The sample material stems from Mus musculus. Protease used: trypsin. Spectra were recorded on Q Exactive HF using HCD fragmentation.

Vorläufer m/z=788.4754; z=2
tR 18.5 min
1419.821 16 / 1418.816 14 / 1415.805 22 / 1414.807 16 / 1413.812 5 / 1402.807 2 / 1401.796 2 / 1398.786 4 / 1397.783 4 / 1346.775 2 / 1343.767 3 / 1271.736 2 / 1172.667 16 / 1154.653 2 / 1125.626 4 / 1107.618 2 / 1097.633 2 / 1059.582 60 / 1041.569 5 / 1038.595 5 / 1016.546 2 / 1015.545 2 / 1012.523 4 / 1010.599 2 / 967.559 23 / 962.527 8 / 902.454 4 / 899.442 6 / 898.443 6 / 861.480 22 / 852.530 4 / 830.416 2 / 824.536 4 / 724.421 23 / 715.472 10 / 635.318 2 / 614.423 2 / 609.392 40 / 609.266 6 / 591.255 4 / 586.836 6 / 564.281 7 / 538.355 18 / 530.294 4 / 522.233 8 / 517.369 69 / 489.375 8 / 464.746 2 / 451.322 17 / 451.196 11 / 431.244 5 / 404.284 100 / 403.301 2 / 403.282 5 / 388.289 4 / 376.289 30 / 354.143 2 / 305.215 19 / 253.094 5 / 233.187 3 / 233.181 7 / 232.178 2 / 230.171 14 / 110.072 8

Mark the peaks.
m/z 110.072: Imm-H
m/z 253.094: internal HD
m/z 305.215: cleaved tag
m/z 354.143: internal THD
m/z 376.289: a_1
m/z 404.284: b_1
m/z 431.244: y_5^2
m/z 451.196: internal PTHD
m/z 451.322: y_1
m/z 489.375: a_2
m/z 517.369: b_2
m/z 522.233: internal PTHDA
m/z 530.294: y_7^2
m/z 538.355: y_2
m/z 586.836: y_8^2
m/z 609.266: internal PTHDAS
m/z 609.392: y_3
m/z 614.423: b_3
m/z 715.472: b_4
m/z 724.421: y_4
m/z 824.536: a_5
m/z 852.530: b_5
m/z 861.480: y_5
m/z 962.527: y_6
m/z 967.559: b_6
m/z 1010.599: a_7
m/z 1038.595: b_7
m/z 1041.569: y_7-18
m/z 1059.582: y_7
m/z 1097.633: a_8
m/z 1107.618: b_8-18
m/z 1125.626: b_8
m/z 1154.653: y_8-18
m/z 1172.667: y_8

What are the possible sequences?
* [TMTpro]-VLPTHDASK[TMTpro]: 99%

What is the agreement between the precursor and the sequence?
Calculation gives m/z 788.4711, hence an error of +5.4 ppm.

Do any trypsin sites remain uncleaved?
No, none.